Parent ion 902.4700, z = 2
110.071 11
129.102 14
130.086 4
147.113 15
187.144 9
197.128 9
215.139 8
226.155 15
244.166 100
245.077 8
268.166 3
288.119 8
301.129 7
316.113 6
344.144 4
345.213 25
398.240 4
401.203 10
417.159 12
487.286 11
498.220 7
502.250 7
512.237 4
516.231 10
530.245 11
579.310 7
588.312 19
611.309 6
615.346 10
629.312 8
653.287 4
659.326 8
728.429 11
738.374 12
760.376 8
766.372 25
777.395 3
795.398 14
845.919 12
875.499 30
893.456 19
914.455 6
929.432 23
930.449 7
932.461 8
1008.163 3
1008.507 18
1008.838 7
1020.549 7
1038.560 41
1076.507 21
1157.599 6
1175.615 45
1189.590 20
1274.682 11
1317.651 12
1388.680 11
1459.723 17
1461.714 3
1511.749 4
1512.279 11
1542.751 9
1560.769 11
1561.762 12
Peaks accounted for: 147.113 = y1 +K, 244.166 = y2 +P, 345.213 = y3 +T, 487.286 = y5 +AA, 615.346 = y6 +Q, 728.429 = y7 +L, 875.499 = y8 +F, 1038.560 = y9 +Y, 1175.615 = y10 +H, 588.312 = y10²⁺, 1274.682 = y11 +V, 795.398 = y14²⁺ +ADE, 845.919 = y15²⁺ +T, 215.139 = b2 +IT, 401.203 = b4 +AD, 530.245 = b5 +E, 629.312 = b6 +V, 766.372 = b7 +H, 929.432 = b8 +Y, 1076.507 = b9 +F, 1189.590 = b10 +L, 1317.651 = b11 +Q, 659.326 = b11²⁺, 1388.680 = b12 +A, 1459.723 = b13 +A, 1560.769 = b14 +T, 129.102 = y1-H2O, 130.086 = y1-NH3, 226.155 = y2-H2O, 398.240 = y4-H2O, 1020.549 = y9-H2O, 1157.599 = y10-H2O, 579.310 = y10-H2O²⁺, 197.128 = b2-H2O, 268.166 = b3-H2O, 512.237 = b5-H2O, 611.309 = b6-H2O, 1542.751 = b14-H2O, 187.144 = a2, 502.250 = a5, 738.374 = a7, 893.456 = p-H2O²⁺, 245.077 = internal DE, 288.119 = internal TAD, 301.129 = internal HY, 316.113 = internal ADE, 344.144 = internal DEV, 417.159 = internal TADE, 110.071 = imm(H), 1561.762 = b14 M+1
Hits:
  ITADEVHYFLQAATPK, almost certain
Calculated monoisotopic mass: 1802.9203 Da
Explained intensity: 88%
Bonds covered: 14 of 15
Protein's organism: Homo sapiens
Order taken from the database: A3-D4

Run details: The sample analysed here came from Homo sapiens. The experiment used HCD for fragmentation.